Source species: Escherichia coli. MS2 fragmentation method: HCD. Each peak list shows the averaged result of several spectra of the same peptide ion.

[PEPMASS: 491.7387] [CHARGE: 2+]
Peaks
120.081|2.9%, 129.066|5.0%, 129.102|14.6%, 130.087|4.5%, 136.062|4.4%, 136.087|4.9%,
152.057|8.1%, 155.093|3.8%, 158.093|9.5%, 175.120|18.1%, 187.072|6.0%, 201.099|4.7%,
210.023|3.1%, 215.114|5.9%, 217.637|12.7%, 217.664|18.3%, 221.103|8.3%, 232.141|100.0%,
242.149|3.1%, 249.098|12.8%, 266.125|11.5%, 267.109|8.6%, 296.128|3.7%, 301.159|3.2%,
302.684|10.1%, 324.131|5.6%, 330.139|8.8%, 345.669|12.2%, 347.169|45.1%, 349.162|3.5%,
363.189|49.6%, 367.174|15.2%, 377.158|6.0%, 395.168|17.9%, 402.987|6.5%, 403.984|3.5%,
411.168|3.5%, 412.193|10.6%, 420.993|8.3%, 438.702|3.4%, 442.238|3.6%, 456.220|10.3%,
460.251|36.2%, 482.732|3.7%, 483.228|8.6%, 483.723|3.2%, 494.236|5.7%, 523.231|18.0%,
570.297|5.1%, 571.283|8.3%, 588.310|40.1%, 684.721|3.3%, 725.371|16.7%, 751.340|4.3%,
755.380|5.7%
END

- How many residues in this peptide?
  Its length is 9 residues.

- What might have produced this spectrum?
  {"AGEHQIN(+0.98)GR": 0.99}

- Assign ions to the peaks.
  129.07 [b2], 158.09 [y1-NH3], 175.12 [y1], 187.07 [internal GE], 215.11 [y2-NH3], 232.14 [y2], 242.15 [internal QI], 249.10 [internal EH-H2O], 266.13 [internal HQ], 267.11 [internal EH], 324.13 [internal GEH], 330.14 [y3-NH3], 347.17 [y3], 363.19 [y6^2], 367.17 [a4], 377.16 [b4-H2O], 395.17 [b4], 442.24 [y4-H2O], 456.22 [y8^2], 460.25 [y4], 482.73 [p-H2O^2], 483.23 [p-NH3^2], 483.72 [p-NH3^2 M+1], 494.24 [internal HQIN(+0.98)], 523.23 [b5], 571.28 [y5-NH3], 588.31 [y5], 725.37 [y6], 751.34 [b7]